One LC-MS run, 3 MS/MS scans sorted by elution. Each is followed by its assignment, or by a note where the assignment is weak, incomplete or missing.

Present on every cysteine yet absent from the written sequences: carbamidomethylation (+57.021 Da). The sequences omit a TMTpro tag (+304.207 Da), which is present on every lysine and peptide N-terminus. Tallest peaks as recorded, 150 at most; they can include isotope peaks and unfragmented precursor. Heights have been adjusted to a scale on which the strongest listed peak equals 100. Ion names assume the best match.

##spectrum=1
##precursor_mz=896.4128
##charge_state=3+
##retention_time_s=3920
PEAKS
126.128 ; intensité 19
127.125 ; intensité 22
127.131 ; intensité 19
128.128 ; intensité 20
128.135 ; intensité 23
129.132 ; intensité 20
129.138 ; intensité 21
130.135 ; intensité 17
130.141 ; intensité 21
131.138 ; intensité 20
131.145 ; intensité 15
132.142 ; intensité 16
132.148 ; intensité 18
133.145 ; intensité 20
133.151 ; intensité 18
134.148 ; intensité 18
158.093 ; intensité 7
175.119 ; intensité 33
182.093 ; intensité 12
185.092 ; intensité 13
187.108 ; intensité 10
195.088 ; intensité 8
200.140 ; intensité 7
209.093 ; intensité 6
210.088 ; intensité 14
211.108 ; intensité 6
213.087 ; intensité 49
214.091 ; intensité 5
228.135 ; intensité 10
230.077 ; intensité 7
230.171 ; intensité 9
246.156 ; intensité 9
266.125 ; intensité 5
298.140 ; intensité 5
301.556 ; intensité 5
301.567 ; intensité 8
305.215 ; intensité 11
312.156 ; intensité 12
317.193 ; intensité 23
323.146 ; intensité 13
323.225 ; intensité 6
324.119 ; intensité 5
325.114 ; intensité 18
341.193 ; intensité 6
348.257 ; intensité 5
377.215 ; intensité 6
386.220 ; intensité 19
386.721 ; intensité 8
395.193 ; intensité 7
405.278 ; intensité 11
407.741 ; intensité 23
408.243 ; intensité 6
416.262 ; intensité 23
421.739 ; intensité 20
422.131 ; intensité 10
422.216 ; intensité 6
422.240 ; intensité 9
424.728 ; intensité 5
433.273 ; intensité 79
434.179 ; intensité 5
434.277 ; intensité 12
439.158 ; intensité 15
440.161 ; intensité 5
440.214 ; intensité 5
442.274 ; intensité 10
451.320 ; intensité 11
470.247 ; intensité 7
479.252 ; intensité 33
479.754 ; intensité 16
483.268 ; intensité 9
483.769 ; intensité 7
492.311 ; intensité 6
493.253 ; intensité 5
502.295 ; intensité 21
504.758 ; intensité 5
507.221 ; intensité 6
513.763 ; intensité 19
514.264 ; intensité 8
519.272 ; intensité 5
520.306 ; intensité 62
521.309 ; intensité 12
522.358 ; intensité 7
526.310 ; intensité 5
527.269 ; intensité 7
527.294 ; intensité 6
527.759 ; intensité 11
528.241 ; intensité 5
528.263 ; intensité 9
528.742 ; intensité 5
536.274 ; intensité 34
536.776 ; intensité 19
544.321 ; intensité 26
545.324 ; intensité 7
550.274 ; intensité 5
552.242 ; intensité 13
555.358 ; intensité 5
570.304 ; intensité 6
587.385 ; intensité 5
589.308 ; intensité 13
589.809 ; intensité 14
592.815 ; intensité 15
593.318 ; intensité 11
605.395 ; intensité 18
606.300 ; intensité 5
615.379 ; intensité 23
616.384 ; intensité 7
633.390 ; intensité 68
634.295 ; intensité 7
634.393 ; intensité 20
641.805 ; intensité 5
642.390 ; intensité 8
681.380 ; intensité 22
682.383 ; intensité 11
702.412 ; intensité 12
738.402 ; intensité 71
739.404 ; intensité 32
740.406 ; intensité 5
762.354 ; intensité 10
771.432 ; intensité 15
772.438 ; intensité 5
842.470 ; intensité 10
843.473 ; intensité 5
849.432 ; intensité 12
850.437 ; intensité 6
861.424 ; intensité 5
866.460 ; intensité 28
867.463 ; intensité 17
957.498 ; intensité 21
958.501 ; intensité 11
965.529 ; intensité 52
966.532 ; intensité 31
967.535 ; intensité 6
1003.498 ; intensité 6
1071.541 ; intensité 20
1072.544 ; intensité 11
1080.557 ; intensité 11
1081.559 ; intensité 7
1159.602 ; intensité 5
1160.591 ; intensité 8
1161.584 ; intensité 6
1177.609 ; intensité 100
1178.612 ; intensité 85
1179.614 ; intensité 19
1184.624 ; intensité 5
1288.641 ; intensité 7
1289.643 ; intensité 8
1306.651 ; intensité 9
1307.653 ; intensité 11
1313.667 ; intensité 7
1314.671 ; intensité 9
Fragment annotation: y1 +R = 175.119; y2 +A = 246.156; y3 +A = 317.193; y4 +V = 416.262; y5 +Q = 544.321; y6 +H = 681.380; y6++ = 341.193; y7 +G = 738.402; y8 +Q = 866.460; y9 +V = 965.529; y9++ = 483.268; y10 +D = 1080.557; y11 +P = 1177.609; y11++ = 589.308; y12 +E = 1306.651; b1 +Q = 433.273; b2 +S = 520.306; b3 +L = 633.390; y1-NH3 = 158.093; y5-NH3 = 527.294; y8-NH3 = 849.432; y11-H2O = 1159.602; y11-NH3 = 1160.591; y12-H2O = 1288.641; b2-H2O = 502.295; b3-H2O = 615.379; b4-H3PO4 = 702.412; a1 = 405.278; a2 = 492.311; a3 = 605.395; int. PD-CO = 185.092; int. GH = 195.088; int. NL-CO = 200.140; int. PD = 213.087; int. NL = 228.135; int. DN = 230.077; int. HQ = 266.125; int. PDV = 312.156; int. QGH = 323.146; int. VQGH = 422.216; int. PDVQ = 440.214; int. PDVQGH = 634.295; whole tag = 305.215; tag reporter = 126.128; tag reporter = 127.125; tag reporter = 127.131; tag reporter = 128.128; tag reporter = 128.135; tag reporter = 129.132; tag reporter = 129.138; tag reporter = 130.135; tag reporter = 130.141; tag reporter = 131.138; tag reporter = 131.145; tag reporter = 132.142; tag reporter = 132.148; tag reporter = 133.145; tag reporter = 133.151; tag reporter = 134.148; int. PD M+1 = 214.091; b1 M+1 = 434.277; y9++ M+1 = 483.769; b2 M+1 = 521.309; y5 M+1 = 545.324; y11++ M+1 = 589.809; b3-H2O M+1 = 616.384; b3 M+1 = 634.393; y6 M+1 = 682.383; y7 M+1 = 739.404; y7 M+2 = 740.406; y8-NH3 M+1 = 850.437; y8 M+1 = 867.463; y9 M+1 = 966.532; y9 M+2 = 967.535; y10 M+1 = 1081.559; y11 M+1 = 1178.612; y11 M+2 = 1179.614; y12-H2O M+1 = 1289.643; y12 M+1 = 1307.653
What it could be:
  QSLS[Phospho]S[Phospho]ADNLEPDVQGHQVAAR selected as M+1 - 0.98
Formula: C99[13C]7H175N31[15N]2O44P2
Protein match: Brefeldin A-inhibited guanine nucleotide-exchange protein 2 (Arfgef2, A2A5R2)

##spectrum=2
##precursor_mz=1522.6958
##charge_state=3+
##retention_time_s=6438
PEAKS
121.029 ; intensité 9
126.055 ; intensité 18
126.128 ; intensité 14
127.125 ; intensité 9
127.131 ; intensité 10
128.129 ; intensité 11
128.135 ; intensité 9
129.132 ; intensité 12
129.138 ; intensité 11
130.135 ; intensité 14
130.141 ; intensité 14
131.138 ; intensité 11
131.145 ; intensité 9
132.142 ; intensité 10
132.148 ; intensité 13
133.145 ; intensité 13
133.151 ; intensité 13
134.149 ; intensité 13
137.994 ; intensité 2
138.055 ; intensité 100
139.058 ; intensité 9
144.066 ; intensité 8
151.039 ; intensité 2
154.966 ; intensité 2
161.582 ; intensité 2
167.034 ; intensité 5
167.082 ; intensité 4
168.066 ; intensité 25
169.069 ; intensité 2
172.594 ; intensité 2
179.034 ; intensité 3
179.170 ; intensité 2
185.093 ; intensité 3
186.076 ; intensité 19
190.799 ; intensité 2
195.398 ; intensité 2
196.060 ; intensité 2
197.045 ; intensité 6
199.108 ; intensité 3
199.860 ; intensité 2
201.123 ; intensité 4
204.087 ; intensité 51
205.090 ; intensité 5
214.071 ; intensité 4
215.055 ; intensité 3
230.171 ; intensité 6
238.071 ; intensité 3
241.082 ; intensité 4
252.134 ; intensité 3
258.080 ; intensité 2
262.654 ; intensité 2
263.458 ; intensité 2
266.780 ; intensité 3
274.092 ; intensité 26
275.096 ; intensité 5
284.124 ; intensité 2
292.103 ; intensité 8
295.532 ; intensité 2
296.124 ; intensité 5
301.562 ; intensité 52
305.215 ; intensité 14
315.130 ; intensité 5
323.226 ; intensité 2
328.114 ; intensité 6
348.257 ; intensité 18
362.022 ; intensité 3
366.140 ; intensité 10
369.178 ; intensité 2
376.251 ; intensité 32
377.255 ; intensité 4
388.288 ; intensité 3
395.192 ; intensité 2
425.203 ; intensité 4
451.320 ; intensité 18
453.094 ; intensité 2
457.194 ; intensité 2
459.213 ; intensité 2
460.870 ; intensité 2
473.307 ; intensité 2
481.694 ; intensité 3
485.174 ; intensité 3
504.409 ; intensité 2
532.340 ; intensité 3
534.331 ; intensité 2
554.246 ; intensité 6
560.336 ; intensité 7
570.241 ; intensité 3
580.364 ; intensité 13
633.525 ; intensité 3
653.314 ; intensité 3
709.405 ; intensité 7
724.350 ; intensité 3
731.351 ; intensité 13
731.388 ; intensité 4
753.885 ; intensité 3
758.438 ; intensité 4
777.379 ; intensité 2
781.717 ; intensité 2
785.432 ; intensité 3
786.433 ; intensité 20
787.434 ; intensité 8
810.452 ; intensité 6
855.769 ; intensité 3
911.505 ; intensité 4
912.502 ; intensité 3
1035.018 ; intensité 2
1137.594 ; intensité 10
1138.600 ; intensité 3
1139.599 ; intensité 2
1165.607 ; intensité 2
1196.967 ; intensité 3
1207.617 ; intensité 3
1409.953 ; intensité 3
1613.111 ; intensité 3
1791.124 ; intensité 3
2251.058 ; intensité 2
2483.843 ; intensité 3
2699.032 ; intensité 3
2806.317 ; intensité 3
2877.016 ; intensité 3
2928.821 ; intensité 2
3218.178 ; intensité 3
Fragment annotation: y1 +K = 451.320; y2 +E = 580.364; y3 +E = 709.405; y4 +T = 810.452; y5 +T = 911.505; y7 +PE = 1137.594; b1 +A = 376.251; b2 +P = 473.307; b3 +S = 560.336; b5 +PE = 786.433; a1 = 348.257; a3 = 532.340; a5 = 758.438; int. AQD = 315.130; int. PDD = 328.114; int. EPPT = 425.203; int. PTEE = 457.194; int. TEEV = 459.213; int. PPTEE = 554.246; int. PDDLE = 570.241; int. PPTEEV = 653.314; whole tag = 305.215; tag reporter = 126.128; tag reporter = 127.125; tag reporter = 127.131; tag reporter = 128.129; tag reporter = 128.135; tag reporter = 129.132; tag reporter = 129.138; tag reporter = 130.135; tag reporter = 130.141; tag reporter = 131.138; tag reporter = 131.145; tag reporter = 132.142; tag reporter = 132.148; tag reporter = 133.145; tag reporter = 133.151; tag reporter = 134.149; b1 M+1 = 377.255; b5 M+1 = 787.434; y5 M+1 = 912.502; y7 M+1 = 1138.600; y7 M+2 = 1139.599
What it could be:
  APSPEPPTEEVAAETNST[Phospho]PDDLEAQDALS[Phospho]PETTEEK selected as M+2 - 0.30
  APSPEPPT[Phospho]EEVAAETNSTPDDLEAQDALS[Phospho]PETTEEK selected as M+2 - 0.20
  APSPEPPTEEVAAETNS[Phospho]TPDDLEAQDALS[Phospho]PETTEEK selected as M+2 - 0.10
  APSPEPPTEEVAAET[Phospho]NSTPDDLEAQDALS[Phospho]PETTEEK selected as M+2 - 0.10

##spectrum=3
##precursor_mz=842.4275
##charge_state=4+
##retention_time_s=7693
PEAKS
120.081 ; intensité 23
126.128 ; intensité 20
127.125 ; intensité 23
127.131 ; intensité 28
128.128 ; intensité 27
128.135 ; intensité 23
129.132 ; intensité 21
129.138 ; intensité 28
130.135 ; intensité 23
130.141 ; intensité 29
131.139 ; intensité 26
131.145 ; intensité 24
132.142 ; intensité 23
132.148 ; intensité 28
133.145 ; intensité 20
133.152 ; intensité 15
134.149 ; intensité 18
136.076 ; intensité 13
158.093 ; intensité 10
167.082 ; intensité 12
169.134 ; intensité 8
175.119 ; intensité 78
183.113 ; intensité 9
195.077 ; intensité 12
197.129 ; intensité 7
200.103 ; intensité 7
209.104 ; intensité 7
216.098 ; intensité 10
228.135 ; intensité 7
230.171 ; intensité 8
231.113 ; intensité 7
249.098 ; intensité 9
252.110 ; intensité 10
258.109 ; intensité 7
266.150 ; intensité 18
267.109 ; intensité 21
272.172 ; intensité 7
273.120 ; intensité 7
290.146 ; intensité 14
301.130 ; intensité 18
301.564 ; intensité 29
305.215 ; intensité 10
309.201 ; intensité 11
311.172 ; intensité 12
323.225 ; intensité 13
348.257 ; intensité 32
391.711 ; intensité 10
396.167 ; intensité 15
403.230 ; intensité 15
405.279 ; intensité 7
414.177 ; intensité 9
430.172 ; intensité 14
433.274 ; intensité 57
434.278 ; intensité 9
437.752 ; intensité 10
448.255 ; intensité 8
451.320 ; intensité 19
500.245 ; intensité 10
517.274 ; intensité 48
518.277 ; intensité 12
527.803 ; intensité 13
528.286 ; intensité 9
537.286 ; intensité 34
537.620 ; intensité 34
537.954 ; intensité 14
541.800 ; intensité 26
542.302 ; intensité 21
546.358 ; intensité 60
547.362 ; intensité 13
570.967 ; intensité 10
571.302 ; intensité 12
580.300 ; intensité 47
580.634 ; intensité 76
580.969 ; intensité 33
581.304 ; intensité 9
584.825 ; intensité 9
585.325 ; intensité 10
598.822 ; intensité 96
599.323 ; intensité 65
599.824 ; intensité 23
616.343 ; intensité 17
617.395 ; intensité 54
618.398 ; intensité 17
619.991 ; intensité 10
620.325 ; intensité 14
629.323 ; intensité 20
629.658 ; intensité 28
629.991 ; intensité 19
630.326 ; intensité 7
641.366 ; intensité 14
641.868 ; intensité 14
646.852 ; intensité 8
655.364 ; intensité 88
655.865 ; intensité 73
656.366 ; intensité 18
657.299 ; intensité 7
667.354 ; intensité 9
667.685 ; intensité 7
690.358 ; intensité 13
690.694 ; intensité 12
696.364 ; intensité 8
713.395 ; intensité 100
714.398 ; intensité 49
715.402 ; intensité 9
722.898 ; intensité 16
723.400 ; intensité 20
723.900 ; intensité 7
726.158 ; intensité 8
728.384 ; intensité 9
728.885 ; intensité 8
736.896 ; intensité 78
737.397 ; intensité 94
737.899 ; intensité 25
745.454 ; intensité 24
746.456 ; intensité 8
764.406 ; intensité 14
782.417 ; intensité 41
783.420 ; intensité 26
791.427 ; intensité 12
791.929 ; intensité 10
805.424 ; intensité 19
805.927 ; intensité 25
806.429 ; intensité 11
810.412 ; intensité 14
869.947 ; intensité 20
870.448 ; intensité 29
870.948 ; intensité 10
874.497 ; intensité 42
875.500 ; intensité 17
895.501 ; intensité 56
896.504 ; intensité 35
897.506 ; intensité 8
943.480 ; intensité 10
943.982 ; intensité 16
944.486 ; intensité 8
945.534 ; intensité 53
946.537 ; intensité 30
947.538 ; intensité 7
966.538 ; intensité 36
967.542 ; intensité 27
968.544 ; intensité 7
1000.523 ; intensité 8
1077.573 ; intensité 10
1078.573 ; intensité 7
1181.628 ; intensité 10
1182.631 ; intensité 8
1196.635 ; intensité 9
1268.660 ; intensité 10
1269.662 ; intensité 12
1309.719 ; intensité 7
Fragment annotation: y1 +R = 175.119; y2 +D = 290.146; y3 +I = 403.230; y4 +N = 517.274; y5 +V = 616.343; y6 +P = 713.395; b1 +Q = 433.274; b2 +L = 546.358; b3 +A = 617.395; b4 +Q = 745.454; b5 +E = 874.497; b6 +A = 945.534; b7++ +H = 541.800; b8 +N = 1196.635; b8++ = 598.822; b9 +I = 1309.719; b9++ = 655.364; b10++ +Y = 736.896; b11++ +H = 805.424; b11+++ = 537.286; b12++ +E = 869.947; b12+++ = 580.300; b13++ +F = 943.480; b13+++ = 629.323; y1-NH3 = 158.093; y2-NH3 = 273.120; y4-NH3 = 500.245; y6-NH3 = 696.364; y7-H3PO4 = 782.417; y7-H3PO4++ = 391.711; y8-H3PO4 = 895.501; y8-H3PO4++ = 448.255; y9-H3PO4 = 966.538; y11-H3PO4 = 1181.628; y12-H3PO4 = 1268.660; b9-NH3++ = 646.852; b10-NH3++ = 728.384; a1 = 405.279; int. PV-CO = 169.134; int. PV = 197.129; int. AQ = 200.103; int. AH = 209.104; int. SQ = 216.098; int. NI = 228.135; int. HE-H2O = 249.098; int. HN = 252.110; int. QE = 258.109; int. HE = 267.109; int. YH = 301.130; int. PVN = 311.172; int. HEF-H2O = 396.167; int. HEF = 414.177; int. YHE = 430.172; immonium F = 120.081; immonium Y = 136.076; whole tag = 305.215; tag reporter = 126.128; tag reporter = 127.125; tag reporter = 127.131; tag reporter = 128.128; tag reporter = 128.135; tag reporter = 129.132; tag reporter = 129.138; tag reporter = 130.135; tag reporter = 130.141; tag reporter = 131.139; tag reporter = 131.145; tag reporter = 132.142; tag reporter = 132.148; tag reporter = 133.145; tag reporter = 133.152; tag reporter = 134.149; b1 M+1 = 434.278; y4 M+1 = 518.277; b11+++ M+1 = 537.620; b11+++ M+2 = 537.954; b7++ M+1 = 542.302; b2 M+1 = 547.362; b12+++ M+1 = 580.634; b12+++ M+2 = 580.969; b12+++ M+3 = 581.304; b8++ M+1 = 599.323; b8++ M+2 = 599.824; b3 M+1 = 618.398; b13+++ M+1 = 629.658; b13+++ M+2 = 629.991; b13+++ M+3 = 630.326; b9++ M+1 = 655.865; b9++ M+2 = 656.366; y6 M+1 = 714.398; y6 M+2 = 715.402; b10-NH3++ M+1 = 728.885; b10++ M+1 = 737.397; b10++ M+2 = 737.899; b4 M+1 = 746.456; y7-H3PO4 M+1 = 783.420; b11++ M+1 = 805.927; b11++ M+2 = 806.429; b12++ M+1 = 870.448; b12++ M+2 = 870.948; b5 M+1 = 875.500; y8-H3PO4 M+1 = 896.504; y8-H3PO4 M+2 = 897.506; b13++ M+1 = 943.982; b13++ M+2 = 944.486; b6 M+1 = 946.537; b6 M+2 = 947.538; y9-H3PO4 M+1 = 967.542; y9-H3PO4 M+2 = 968.544; y11-H3PO4 M+1 = 1182.631; y12-H3PO4 M+1 = 1269.662
What it could be:
  QLAQEAHNIYHEFLSSQALS[Phospho]PVNIDR selected as M+2 - 0.99
Formula: C139[13C]7H228N39[15N]2O48P
Protein match: Regulator of G-protein signaling 14 (Rgs14, P97492)

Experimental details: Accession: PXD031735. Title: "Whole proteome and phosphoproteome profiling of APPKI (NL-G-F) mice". Species: Mus musculus. Sample details: material: brain. Protease used: trypsin. Fragmentation was carried out by HCD, with Q Exactive HF as the instrument.